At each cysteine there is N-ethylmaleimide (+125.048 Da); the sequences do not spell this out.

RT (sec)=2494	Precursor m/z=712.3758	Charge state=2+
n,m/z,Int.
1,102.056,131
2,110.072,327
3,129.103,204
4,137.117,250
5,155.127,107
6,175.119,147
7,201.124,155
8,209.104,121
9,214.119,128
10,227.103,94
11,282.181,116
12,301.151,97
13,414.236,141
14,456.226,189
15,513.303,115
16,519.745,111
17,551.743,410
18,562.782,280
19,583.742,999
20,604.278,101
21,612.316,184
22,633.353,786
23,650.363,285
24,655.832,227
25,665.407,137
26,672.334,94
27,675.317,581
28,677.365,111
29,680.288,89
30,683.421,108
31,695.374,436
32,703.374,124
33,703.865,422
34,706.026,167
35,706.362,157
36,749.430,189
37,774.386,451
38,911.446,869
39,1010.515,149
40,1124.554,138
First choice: ISVNVHVANNSNR (very high)
Chemical formula: C58H98N22O20 | Calculated mass: 1422.7328 Da | Precursor mass error: +3.0 ppm | Explained intensity: 55% | Bonds covered: 9 of 12 | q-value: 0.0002 | Protein's organism: Drosophila melanogaster | Precursor neutral mass: 1422.737 Da
Ion assignments: 110.072 = imm(H); 175.119 = y1; 201.124 = b2; 214.119 = int VN; 282.181 = b3-H2O; 301.151 = int SVN; 414.236 = b4; 456.226 = y8++; 513.303 = b5; 562.782 = y10++; 604.278 = y5; 612.316 = y11++; 650.363 = b6; 655.832 = y12++; 675.317 = y6; 703.374 = precursor-H2O++; 703.865 = precursor-NH3++; 749.430 = b7; 774.386 = y7; 911.446 = y8; 1010.515 = y9; 1124.554 = y10

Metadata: Species of origin: Drosophila melanogaster. Experimental condition: strain: S2R+; material: cells; silac mix: Hakai knockdown (heavy) vs lacZ control knockdown (light), forward. Proteins were proteolysed with trypsin. Instrument used: Q Exactive Plus. Fragmentation used: HCD.